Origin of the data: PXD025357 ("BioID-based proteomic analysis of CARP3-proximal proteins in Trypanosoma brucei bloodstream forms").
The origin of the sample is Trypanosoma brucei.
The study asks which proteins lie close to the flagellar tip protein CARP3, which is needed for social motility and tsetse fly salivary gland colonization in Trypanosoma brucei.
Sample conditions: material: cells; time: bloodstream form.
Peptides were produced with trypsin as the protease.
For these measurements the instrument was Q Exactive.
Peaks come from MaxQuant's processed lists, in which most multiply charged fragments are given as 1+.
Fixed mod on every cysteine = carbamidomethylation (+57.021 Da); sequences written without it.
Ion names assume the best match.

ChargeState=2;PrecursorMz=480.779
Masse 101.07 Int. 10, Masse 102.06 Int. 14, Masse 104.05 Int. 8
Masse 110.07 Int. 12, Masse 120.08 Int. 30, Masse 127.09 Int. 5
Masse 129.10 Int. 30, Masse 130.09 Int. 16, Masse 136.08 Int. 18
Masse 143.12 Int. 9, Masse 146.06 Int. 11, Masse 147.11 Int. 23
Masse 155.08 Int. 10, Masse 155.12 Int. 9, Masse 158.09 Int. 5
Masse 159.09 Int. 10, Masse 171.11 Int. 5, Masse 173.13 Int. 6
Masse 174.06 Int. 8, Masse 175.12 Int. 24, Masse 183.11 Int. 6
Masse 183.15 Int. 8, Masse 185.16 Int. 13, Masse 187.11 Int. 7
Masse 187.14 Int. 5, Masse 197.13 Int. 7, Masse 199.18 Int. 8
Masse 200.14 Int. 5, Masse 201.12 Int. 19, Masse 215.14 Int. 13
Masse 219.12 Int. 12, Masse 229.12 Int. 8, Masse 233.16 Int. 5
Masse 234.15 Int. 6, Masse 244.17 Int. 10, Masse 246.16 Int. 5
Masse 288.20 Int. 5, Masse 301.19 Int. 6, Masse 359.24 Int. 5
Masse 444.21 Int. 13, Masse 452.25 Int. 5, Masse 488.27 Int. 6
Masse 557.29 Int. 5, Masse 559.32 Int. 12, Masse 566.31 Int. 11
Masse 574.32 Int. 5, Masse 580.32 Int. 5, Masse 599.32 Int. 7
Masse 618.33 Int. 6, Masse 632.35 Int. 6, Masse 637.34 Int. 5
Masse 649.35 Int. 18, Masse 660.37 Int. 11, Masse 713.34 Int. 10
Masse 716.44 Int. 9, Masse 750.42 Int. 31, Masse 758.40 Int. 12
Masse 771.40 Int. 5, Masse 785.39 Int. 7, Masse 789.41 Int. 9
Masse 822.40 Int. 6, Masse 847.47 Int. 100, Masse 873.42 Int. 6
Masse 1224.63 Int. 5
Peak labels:
- y1 +K, 147.11
- y4 +ASF, 452.25
- y5 +Q, 580.32
- y7 +GL, 750.42
- y8 +P, 847.47
- y1-H2O, 129.10
- y1-NH3, 130.09
- a2, 183.15
- imm. Q, 101.07
- imm. F, 120.08
Interpretation: LPGLQASFK
ID confidence: 0.98
Close rivals: none
Modified residues: none; Elemental formula: C45H73N11O12; Theoretical neutral mass: 959.5440 Da; Backbone bonds with an ion: 5 of 8; Source protein: C-CAP/cofactor C-like domain-containing protein (Tb10.61.2870, Q388J8); Stretches of unproven order: G3-L4, A6-F8